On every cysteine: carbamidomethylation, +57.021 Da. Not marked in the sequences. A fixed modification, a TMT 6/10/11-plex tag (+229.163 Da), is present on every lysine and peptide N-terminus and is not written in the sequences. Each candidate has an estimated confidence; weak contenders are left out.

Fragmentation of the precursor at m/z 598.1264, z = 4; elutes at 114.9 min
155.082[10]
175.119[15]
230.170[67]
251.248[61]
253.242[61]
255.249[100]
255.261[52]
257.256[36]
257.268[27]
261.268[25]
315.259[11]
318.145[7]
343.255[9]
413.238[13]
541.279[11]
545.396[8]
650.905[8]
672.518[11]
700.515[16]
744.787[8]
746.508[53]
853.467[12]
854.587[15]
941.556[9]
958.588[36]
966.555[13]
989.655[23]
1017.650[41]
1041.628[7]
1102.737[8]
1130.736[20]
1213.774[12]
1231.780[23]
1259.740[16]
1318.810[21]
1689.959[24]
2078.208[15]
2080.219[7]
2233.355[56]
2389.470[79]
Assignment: IKPGYLTSLPDTLKR
Confidence in the match: 0.99
Modified residues: only the fixed ones
Intensity explained: 50%
Bond coverage: 10 of 14
From protein: glutathione transferase (A0A3Q2D4A8)
Location: 122-136
Taxon: Cyprinodon variegatus
Neutral mass: 2388.476 Da
Order not shown by the fragments: P3-G4, P10-D11, T12-K14
Fragment matches:
175.119 → y1+
746.508 → y4+
958.588 → y6+
1259.740 → y9+
1689.959 → y13+
343.255 → b1+
700.515 → b2+
854.587 → b4+
1017.650 → b5+
1130.736 → b6+
1231.780 → b7+
1318.810 → b8+
941.556 → y6-NH3+
1213.774 → b7-H2O+
650.905 → b8-H2O++
315.259 → a1+
672.518 → a2+
989.655 → a5+
1102.737 → a6+
2389.470 → precursor+
318.145 → internal PGY
230.170 → cleaved tag

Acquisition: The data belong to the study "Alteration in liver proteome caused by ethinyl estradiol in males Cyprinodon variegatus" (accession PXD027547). The material is from Cyprinodon variegatus. Sample conditions: run type: fraction series; material: liver; sex: male; TMT mix: 5 ethinyl estradiol 100 ng/L pools and 5 solvent control (DMSO) pools; time: 7 days exposure. Digestion enzyme: trypsin. Note that the instrument was LTQ Orbitrap Elite.